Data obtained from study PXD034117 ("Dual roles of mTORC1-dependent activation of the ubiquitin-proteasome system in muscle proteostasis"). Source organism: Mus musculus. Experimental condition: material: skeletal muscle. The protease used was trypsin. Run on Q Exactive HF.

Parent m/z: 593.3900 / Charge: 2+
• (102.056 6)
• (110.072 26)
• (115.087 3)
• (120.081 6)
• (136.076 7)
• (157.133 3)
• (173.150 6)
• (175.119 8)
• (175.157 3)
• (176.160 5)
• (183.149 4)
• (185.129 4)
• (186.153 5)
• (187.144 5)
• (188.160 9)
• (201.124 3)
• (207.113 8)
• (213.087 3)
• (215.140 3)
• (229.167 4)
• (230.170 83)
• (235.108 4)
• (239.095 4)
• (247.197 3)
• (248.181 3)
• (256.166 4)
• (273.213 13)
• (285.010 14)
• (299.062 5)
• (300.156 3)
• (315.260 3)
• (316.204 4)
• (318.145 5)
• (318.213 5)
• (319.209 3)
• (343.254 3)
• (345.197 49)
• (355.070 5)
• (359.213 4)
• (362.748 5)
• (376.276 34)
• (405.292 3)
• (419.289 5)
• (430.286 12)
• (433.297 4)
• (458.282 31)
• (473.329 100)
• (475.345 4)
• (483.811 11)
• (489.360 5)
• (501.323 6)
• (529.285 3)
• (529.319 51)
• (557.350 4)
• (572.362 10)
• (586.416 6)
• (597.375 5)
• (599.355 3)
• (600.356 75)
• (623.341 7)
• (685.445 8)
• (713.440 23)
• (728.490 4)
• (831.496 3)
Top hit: (+229.16)-DLAAIPK(+229.16)
Confidence: 0.45
Also possible: (+229.16)-DLAALPK(+229.16), 0.45
The I/L forms fit the peaks equally well.
What each peak is, taking the likeliest candidate: 157.133 [internal LA-CO], 185.129 [internal LA], 230.170 [cleaved tag], 256.166 [internal LAA], 345.197 [b1], 376.276 [y1], 430.286 [a2], 458.282 [b2], 473.329 [y2], 501.323 [a3], 529.319 [b3], 572.362 [a4], 586.416 [y3], 600.356 [b4], 685.445 [a5], 713.440 [b5], 728.490 [y5]